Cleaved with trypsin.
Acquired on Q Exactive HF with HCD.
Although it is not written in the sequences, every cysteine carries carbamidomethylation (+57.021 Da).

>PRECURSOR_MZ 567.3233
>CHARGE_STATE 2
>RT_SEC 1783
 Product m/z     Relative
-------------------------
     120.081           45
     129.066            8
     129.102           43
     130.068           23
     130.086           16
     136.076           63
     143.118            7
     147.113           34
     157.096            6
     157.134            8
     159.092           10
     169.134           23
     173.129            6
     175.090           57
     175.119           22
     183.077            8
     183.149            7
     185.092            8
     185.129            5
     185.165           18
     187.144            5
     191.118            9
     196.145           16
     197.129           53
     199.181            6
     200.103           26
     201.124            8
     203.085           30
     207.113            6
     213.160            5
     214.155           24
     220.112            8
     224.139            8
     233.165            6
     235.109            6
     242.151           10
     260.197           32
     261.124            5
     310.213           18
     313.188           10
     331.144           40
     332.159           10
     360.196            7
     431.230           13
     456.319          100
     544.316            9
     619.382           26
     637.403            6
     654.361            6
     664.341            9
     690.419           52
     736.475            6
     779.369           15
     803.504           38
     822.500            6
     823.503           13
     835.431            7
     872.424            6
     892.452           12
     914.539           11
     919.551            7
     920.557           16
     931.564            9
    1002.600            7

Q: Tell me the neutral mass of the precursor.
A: The m/z less the proton mass (1.00728), all multiplied by 2, is 1132.632 Da.

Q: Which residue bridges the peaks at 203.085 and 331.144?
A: Delta = 128.059; match: glutamine (Q) (residue mass 128.059).

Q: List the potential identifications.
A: MAQIAYPVIK [99%]

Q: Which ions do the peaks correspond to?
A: 456.319: y4, 136.076: immonium Y, 175.090: a2, 197.129: internal PV, 690.419: y6, 129.102: y1-H2O, 331.144: b3, 803.504: y7, 147.113: y1, 260.197: y2, 203.085: b2, 619.382: y5, 200.103: internal AQ, 214.155: internal QI-CO, 169.134: internal PV-CO, 310.213: internal PVI, 185.165: internal VI-CO, 130.086: y1-NH3, 431.230: internal AYPV, 914.539: y8-NH3, 332.159: internal AYP, 313.188: internal AQI, 242.151: internal QI, 931.564: y8, 157.134: internal IA-CO, 1002.600: y9, 207.113: internal AY-CO, 235.109: internal AY, 213.160: internal VI, 261.124: internal YP, 185.129: internal IA